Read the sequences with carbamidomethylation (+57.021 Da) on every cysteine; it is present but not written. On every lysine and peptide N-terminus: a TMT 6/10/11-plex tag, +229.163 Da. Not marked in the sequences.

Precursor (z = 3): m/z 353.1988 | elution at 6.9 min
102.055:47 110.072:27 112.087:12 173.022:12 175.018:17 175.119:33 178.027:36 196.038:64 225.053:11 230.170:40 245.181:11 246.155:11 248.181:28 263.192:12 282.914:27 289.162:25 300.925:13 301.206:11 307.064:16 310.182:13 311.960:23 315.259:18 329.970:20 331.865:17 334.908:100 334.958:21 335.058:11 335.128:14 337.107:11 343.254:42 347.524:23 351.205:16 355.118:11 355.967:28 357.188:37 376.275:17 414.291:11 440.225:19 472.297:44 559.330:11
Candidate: AIM(ox)AHNR
P(correct): 0.90
Next best: -
Calculated mass: 1056.5701 Da; Matched intensity: 21%; Protein match: Ferritin (DQK91_03035, A0A6P1ZJD0); Order not fixed by the main ion series: M3-H5
Marked peaks:
175.119 y1
289.162 y2
301.206 b1
414.291 b2
331.865 precursor-CH4SO+++
347.524 precursor-NH3+++
110.072 immonium H
112.087 immonium R-NH3
230.170 whole tag

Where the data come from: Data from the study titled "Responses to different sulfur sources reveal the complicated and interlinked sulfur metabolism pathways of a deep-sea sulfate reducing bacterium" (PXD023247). The sample analysed here came from Oceanidesulfovibrio marinus. The sample: run type: fraction series; strain: CS1; material: cells. Proteolysis was carried out with trypsin. Acquisition details: instrument Q Exactive Plus, fragmentation HCD.